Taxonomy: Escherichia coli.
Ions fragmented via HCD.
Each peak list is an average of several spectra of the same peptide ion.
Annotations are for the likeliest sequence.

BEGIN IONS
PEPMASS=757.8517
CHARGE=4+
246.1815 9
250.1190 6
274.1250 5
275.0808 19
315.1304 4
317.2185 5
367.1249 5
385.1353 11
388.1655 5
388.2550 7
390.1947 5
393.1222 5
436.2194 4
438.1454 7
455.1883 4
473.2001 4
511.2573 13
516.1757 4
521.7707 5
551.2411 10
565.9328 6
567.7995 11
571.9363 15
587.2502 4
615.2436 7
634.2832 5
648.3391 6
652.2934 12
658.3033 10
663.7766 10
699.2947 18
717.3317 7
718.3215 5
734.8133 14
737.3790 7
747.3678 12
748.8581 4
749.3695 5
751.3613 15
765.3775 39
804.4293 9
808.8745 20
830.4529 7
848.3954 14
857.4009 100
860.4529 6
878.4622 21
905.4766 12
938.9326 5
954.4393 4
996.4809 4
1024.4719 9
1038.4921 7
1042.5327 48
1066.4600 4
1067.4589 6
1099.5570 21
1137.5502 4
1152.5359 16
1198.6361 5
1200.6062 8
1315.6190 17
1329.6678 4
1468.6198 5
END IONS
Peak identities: 246.1815 = y2 | 274.1250 = IC(+57.02) internal | 275.0808 = C(+57.02)N internal | 317.2185 = y3 | 385.1353 = PN(+0.98)GD internal | 388.1655 = IC(+57.02)N internal | 388.2550 = y4 | 436.2194 = b4 | 438.1454 = C(+57.02)NY internal | 516.1757 = PN(+0.98)GDM internal | 521.7707 = y10^2 | 551.2411 = b5 | 571.9363 = y17^3 | 615.2436 = PN(+0.98)GDMV internal | 634.2832 = b6-H2O | 648.3391 = y6 | 652.2934 = b6 | 658.3033 = b11^2 | 737.3790 = a7 | 747.3678 = b7-H2O | 751.3613 = y15^2 | 765.3775 = b7 | 804.4293 = y8 | 808.8745 = y16^2 | 848.3954 = y17-H2O^2 | 857.4009 = y17^2 | 860.4529 = b8-H2O | 878.4622 = b8 | 905.4766 = y9 | 938.9326 = y18^2 | 1038.4921 = b9 | 1042.5327 = y10 | 1067.4589 = y20-NH3^2 | 1099.5570 = y11 | 1152.5359 = b10 | 1198.6361 = y12 | 1329.6678 = y13
Proposed peptide: SGKYDTIIC(+57.02)NYPN(+0.98)GDMVGHTGVMEAAVK (0.99)
PTMs: carbamidomethylation on C9 and deamidation on N13; Elemental formula: C129H202N34O44S3; Intensity explained: 73%; Cleavages seen: 20 of 27; Order taken from the database: S1-Y4, G14-D15, G21-V22, M23-E24, V27-K28